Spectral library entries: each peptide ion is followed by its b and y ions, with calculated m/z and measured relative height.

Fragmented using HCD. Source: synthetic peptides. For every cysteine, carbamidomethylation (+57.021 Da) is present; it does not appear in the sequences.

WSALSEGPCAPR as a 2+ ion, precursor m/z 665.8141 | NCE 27
(175.119,21) y1
(272.172,176) y2
(274.119,170) b2
(329.160,12) y6 2+
(343.209,66) y3
(345.156,280) b3
(393.682,3) y7 2+
(437.198,24) y8 2+
(458.240,69) b4
(493.740,22) y9 2+
(503.239,16) y4
(529.258,30) y10 2+
(545.272,23) b5
(572.774,10) y11 2+
(600.292,282) y5
(657.314,803) y6
(674.314,24) b6
(731.336,20) b7
(786.356,346) y7
(828.389,3) b8
(873.388,1000) y8
(986.472,377) y9
(988.419,4) b9
(1057.510,417) y10
(1059.456,12) b10
(1144.542,258) y11

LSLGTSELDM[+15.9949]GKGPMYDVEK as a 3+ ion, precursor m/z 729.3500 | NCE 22
(147.113,36) y1
(201.123,433) b2
(314.207,25) b3
(371.229,94) b4
(472.277,57) b5
(559.309,26) b6
(635.794,37) y11 2+
(688.351,43) b7
(693.307,128) y12 2+
(701.848,406) b14 2+
(749.849,148) y13 2+
(814.371,87) y14 2+
(848.900,32) b16 2+
(857.887,426) y15 2+
(908.411,294) y16 2+
(916.462,34) b9
(936.921,1000) y17 2+
(938.429,232) y8
(993.463,715) y18 2+
(1036.979,406) y19 2+

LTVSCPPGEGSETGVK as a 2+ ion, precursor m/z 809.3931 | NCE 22
(147.113,15) y1
(215.139,28) b2
(303.203,12) y3
(314.207,15) b3
(401.239,63) b4
(404.250,12) y4
(480.735,2) y10 2+
(529.262,114) y11 2+
(561.270,266) b5
(609.277,89) y12 2+
(620.325,4) y6
(652.793,70) y13 2+
(658.323,21) b6
(677.346,39) y7
(702.327,149) y14 2+
(752.851,23) y15 2+
(755.376,4) b7
(806.389,10) y8
(812.397,5) b8
(863.411,22) y9
(941.440,24) b9
(960.463,76) y10
(1057.516,1000) y11
(1214.536,5) b12
(1217.547,82) y12
(1304.579,92) y13
(1403.647,14) y14
(1471.673,5) b15

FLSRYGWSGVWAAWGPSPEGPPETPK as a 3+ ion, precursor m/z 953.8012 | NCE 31
(147.113,174) y1
(244.166,533) y2
(261.160,96) b2
(345.213,157) y3
(476.243,748) y9 2+
(504.293,92) b4
(519.759,105) y10 2+
(568.285,259) y11 2+
(571.309,101) y5
(577.293,70) b10 2+
(596.796,224) y12 2+
(668.361,494) y6
(670.333,159) b11 2+
(689.836,81) y13 2+
(705.851,265) b12 2+
(724.378,97) b6
(725.383,658) y7
(741.370,157) b13 2+
(760.873,71) y15 2+
(834.410,136) b14 2+
(854.425,178) y8
(862.920,339) b15 2+
(910.457,131) b7
(911.447,163) b16 2+
(951.478,1000) y9
(1038.510,214) y10
(1054.510,210) b9
(1135.563,922) y11
(1153.579,522) b10
(1192.584,967) y12
(1193.574,864) b22 2+
(1339.658,174) b11
(1378.664,283) y13
(1410.695,183) b12
(1449.701,119) y14
(1481.732,535) b13
(1667.812,111) b14
(1724.833,116) b15

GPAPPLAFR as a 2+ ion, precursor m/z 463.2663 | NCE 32
(155.081,446) b2
(175.119,41) y1
(226.119,140) b3
(302.184,298) y5 2+
(322.187,20) y2
(323.171,27) b4
(350.711,1000) y6 2+
(393.224,61) y3
(434.756,3) y8 2+
(506.309,85) y4
(603.361,685) y5
(700.414,730) y6
(771.451,305) y7

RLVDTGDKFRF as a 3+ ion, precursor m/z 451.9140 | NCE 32
(166.086,25) y1
(185.134,1) b3 2+
(235.132,2) y3 2+
(242.648,7) b4 2+
(270.192,107) b2
(293.171,7) b5 2+
(299.179,91) y4 2+
(321.682,2) b6 2+
(322.187,160) y2
(356.692,80) y5 2+
(369.261,210) b3
(385.203,161) y6 2+
(435.727,550) y7 2+
(469.256,473) y3
(484.288,1000) b4
(493.241,12) y8 2+
(516.777,8) b9 2+
(542.775,7) y9 2+
(585.336,42) b5
(594.828,3) b10 2+
(597.351,191) y4
(642.357,67) b6
(712.378,97) y5
(757.384,96) b7
(769.399,102) y6
(870.447,21) y7
(885.479,4) b8
(985.474,13) y8
(1084.542,6) y9

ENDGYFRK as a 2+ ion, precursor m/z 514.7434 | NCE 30
(147.113,351) y1
(244.093,83) b2
(303.214,223) y2
(307.176,67) y4 2+
(335.687,911) y5 2+
(393.201,569) y6 2+
(450.222,180) y7 2+
(450.282,723) y3
(613.346,371) y4
(670.367,1000) y5
(785.394,809) y6
(882.374,116) b7
(899.437,94) y7

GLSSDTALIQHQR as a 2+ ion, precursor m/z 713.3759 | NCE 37
(171.113,523) b2
(175.119,328) y1
(258.145,156) b3
(303.178,330) y2
(397.735,49) y6 2+
(433.254,35) y7 2+
(440.236,483) y3
(483.778,39) y8 2+
(568.295,876) y4
(628.323,46) y11 2+
(632.289,46) b7
(681.379,1000) y5
(794.463,950) y6
(865.500,836) y7
(966.548,756) y8
(1081.575,396) y9
(1168.607,391) y10
(1255.639,425) y11

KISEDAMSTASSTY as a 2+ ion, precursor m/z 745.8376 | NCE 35
(182.081,1000) y1
(242.186,62) b2
(283.129,697) y2
(458.261,74) b4
(573.288,99) b5
(644.325,313) b6
(775.365,310) b7
(862.398,229) b8
(963.445,157) b9
(1034.482,129) b10
(1121.514,93) b11

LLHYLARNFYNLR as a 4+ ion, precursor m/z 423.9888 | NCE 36
(175.119,1000) y1
(227.175,82) b2
(288.203,247) y2
(364.234,144) b3
(402.246,435) y3
(434.264,118) b7 2+
(489.593,184) y11 3+
(527.283,268) y8 2+
(527.288,268) y12 3+
(565.309,93) y4
(583.825,423) y9 2+
(665.357,704) y10 2+
(712.378,90) y5
(981.563,78) b8

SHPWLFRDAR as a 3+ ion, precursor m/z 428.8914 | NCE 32
(175.119,119) y1
(181.095,20) y3 2+
(225.098,707) b2
(246.156,883) y2
(322.151,6) b3
(332.680,10) y5 2+
(361.183,28) y3
(389.222,30) y6 2+
(482.262,76) y7 2+
(508.230,6) b4
(517.284,6) y4
(530.788,1000) y8 2+
(599.317,4) y9 2+
(664.353,14) y5
(777.437,20) y6
(963.516,8) y7

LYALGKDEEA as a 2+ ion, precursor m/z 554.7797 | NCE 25
(219.098,13) y2
(277.155,479) b2
(348.192,345) b3
(381.187,6) y7 2+
(416.706,19) y8 2+
(445.735,8) b8 2+
(461.276,43) b4
(498.238,44) y9 2+
(510.256,44) b9 2+
(518.297,5) b5
(591.262,25) y5
(648.284,430) y6
(761.368,331) y7
(832.405,1000) y8
(890.462,64) b8
(995.468,124) y9
(1019.504,36) b9